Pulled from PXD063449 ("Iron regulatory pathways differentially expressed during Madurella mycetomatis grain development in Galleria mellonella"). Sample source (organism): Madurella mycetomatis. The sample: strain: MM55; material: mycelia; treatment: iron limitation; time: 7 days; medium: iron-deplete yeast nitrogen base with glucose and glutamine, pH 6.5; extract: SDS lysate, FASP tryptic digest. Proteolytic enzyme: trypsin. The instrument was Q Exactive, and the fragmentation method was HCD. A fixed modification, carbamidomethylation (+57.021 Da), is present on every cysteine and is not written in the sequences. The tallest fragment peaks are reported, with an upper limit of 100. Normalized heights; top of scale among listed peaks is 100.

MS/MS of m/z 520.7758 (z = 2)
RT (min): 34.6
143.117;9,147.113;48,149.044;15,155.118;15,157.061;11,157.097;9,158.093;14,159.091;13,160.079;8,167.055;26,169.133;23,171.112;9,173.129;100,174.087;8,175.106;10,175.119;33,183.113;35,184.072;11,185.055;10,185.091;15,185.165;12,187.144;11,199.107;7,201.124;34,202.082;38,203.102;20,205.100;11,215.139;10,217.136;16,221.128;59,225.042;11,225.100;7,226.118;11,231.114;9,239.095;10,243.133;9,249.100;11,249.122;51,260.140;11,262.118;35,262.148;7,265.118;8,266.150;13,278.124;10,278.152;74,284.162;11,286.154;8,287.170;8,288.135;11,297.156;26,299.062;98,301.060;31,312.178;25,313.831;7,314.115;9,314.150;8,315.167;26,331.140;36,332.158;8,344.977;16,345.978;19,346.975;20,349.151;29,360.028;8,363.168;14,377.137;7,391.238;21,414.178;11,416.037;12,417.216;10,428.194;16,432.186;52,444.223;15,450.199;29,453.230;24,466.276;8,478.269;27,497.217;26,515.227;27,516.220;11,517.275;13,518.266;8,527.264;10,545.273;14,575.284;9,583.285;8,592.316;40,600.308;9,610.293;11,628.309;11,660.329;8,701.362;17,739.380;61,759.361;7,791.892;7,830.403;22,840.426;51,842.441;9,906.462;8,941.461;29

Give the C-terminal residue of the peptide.
K = lysine.

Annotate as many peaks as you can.
y1 147.113, a2 173.129, b2-18 183.113, b2 201.124, y2-18 260.140, y2 278.152, b3-18 284.162, internal NSI-18 297.156, internal NSI 315.167, internal FNS-18 331.140, internal FNS 349.151, internal TFN 363.168, y3 391.238, internal TFNS 450.199, y4 478.269, b5-18 545.273, y5-17 575.284, y5 592.316, y6 739.380, y7 840.426

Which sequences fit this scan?
- VTTFNSIMK [0.99]

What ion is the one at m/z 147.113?
That peak, m/z 147.113, is y1: the last residue (K), charge 1+.